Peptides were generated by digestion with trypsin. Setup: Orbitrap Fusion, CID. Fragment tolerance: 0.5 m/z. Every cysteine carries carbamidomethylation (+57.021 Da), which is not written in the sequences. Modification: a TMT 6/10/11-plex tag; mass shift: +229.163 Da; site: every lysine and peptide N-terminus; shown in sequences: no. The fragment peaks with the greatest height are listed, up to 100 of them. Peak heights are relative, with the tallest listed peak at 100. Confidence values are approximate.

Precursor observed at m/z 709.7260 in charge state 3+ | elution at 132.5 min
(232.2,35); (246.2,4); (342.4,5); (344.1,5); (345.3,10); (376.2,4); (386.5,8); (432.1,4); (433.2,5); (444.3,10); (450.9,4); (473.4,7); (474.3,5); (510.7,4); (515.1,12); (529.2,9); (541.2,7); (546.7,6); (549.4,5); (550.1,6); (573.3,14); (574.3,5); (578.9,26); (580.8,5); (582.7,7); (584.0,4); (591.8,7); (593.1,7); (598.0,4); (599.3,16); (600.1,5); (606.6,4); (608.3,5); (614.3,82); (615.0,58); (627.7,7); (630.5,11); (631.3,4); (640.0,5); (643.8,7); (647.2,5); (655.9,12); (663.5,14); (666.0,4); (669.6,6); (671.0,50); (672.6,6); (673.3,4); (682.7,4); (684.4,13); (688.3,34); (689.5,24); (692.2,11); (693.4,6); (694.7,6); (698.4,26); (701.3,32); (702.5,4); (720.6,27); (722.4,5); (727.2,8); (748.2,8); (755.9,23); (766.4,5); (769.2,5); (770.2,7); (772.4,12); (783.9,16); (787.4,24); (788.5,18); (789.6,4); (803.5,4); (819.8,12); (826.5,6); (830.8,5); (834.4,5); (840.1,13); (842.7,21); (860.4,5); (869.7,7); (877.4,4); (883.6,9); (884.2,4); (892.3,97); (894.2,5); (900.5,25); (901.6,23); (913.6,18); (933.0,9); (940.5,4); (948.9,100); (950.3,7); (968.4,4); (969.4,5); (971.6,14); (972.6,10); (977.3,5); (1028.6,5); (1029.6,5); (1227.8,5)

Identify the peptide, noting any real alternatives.
EGLTAAQQQALVDEVLGR
Est. probability: 0.99

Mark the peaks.
232.2 → y2
345.3 → y3
444.3 → y4
529.2 → b3
573.3 → y5
574.3 → y5 isotope
578.9 → b9++
614.3 → y11++ or b10++
630.5 → b4
631.3 → b4 isotope
671.0 → b11++
688.3 → y6
701.3 → b5
702.5 → b5 isotope
720.6 → b12++
772.4 → b6
787.4 → y7
842.7 → b14++
892.3 → b15++
900.5 → y8 or b7
948.9 → b16++
971.6 → y9
972.6 → y9 isotope
1028.6 → b8

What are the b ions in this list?
b3, b4, b5, b6, b8, b9, b11, b12, b14, b15 and b16.

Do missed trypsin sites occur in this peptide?
None were missed.

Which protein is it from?
Linear gramicidin synthase subunit C (PAPYR_1943, A0ABQ8UQE5), residues 3779 to 3796.

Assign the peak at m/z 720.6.
That peak, m/z 720.6, is b12++: the first 12 residues (EGLTAAQQQALV), charge 2+.